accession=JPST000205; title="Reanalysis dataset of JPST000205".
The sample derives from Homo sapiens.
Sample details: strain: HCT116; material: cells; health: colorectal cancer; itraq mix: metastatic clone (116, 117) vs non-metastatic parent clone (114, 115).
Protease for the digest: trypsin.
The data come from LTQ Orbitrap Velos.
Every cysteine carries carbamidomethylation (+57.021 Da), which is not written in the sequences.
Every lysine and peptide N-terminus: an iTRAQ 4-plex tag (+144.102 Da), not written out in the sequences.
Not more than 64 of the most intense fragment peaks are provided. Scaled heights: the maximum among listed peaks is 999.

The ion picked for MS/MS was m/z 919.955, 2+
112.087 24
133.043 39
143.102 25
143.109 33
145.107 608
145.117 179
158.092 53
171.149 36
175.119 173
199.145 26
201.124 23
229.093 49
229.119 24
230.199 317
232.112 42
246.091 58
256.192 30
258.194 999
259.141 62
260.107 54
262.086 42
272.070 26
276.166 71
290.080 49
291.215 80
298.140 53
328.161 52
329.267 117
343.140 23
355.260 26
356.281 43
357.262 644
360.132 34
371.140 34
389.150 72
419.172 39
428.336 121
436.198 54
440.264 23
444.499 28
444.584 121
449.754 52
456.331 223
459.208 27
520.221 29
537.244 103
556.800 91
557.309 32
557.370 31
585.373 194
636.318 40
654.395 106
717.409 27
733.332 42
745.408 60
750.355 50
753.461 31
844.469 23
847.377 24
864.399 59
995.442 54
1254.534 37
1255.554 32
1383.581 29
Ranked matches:
- LVVECVMNNVTCTR: very strong, 99%
Theoretical neutral mass: 1837.8970 Da; Share of listed intensity explained: 72%; Backbone bonds with an ion: 13 of 13; From protein: Fatty acid-binding protein 5 (FABP5, Q01469); Organism: Homo sapiens; Residues the ladder does not order: none
Ions assigned:
immonium R-NH3 112.087
immonium C(cam) 133.043
y1-NH3 158.092
internal VV-CO 171.149
y1 175.119
internal VV 199.145
internal VT 201.124
internal NN 229.093
internal VE 229.119
a1 230.199
internal CV-CO 232.112
internal MN 246.091
b1 258.194
y2-NH3 259.141
internal CV 260.107
internal TC 262.086
internal EC-H2O 272.070
y2 276.166
internal EC 290.080
internal NNV 328.161
a2 329.267
b2 357.262
internal MNN 360.132
internal VEC-H2O 371.140
internal VEC 389.150
y3-NH3 419.172
a3 428.336
y3 436.198
b3 456.331
y4-NH3 520.221
y4 537.244
b4 585.373
y5 636.318
a5 717.409
y6-NH3 733.332
b5 745.408
y6 750.355
b6 844.469
y7-NH3 847.377
y7 864.399
y8 995.442
y10 1254.534
y11 1383.581